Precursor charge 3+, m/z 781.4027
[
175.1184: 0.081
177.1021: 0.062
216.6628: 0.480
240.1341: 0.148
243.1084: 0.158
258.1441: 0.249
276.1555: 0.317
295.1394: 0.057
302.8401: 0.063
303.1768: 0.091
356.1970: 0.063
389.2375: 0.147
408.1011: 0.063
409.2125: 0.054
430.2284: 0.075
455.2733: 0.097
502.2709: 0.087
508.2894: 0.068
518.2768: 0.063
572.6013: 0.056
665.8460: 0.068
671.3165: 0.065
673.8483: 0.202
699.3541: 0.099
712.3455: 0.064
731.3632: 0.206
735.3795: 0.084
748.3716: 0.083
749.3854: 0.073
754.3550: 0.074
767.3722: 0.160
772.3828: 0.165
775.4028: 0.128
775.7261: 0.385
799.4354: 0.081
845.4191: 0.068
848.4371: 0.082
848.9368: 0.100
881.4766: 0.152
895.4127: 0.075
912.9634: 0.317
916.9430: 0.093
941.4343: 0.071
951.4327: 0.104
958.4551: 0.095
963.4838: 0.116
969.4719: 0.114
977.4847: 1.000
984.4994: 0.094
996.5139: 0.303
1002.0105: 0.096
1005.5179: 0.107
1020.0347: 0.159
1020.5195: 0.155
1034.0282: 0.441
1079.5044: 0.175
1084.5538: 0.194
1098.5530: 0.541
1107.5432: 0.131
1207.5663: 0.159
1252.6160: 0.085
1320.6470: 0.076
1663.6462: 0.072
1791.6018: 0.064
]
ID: RGLGAPLTDDQQSRLSEEIEK (0.99)
Mods: none
Formula: C97H164N30O37
Precursor mass error: -0.5 ppm
Intensity explained: 55%
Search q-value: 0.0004
From protein: TRIO and F-actin-binding protein (Triobp, Q99KW3)
Protein's organism: Mus musculus
Observed mass: 2341.186 Da
Peak annotations: 258.1441 [y2-H2O+] | 276.1555 [y2+] | 389.2375 [y3+] | 455.2733 [b5+] | 502.2709 [y8++] | 518.2768 [y4+] | 673.8483 [y11++] | 731.3632 [y12++] | 748.3716 [b14++] | 775.4028 [p-H2O+++] | 775.7261 [p-NH3+++] | 848.4371 [b16++] | 848.9368 [b16++ isotope] | 881.4766 [b9+] | 912.9634 [b17++] | 977.4847 [b18++] | 996.5139 [b10+] | 1034.0282 [b19++] | 1084.5538 [y20-H2O++] | 1098.5530 [b20++] | 1107.5432 [b11-NH3+] | 1252.6160 [b12+]

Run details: The sample originates from Mus musculus. Sample conditions: strain: NRAS-mutated mouse melanoma cells; material: cultured melanoma cells; medium: HAM F-12 with 10% fetal bovine serum; extract: anti-ARAF immunoprecipitation, on-bead tryptic digest. Proteins were subjected to digestion with trypsin. The fragmentation method was HCD, and the measurements were made on Q Exactive HF-X.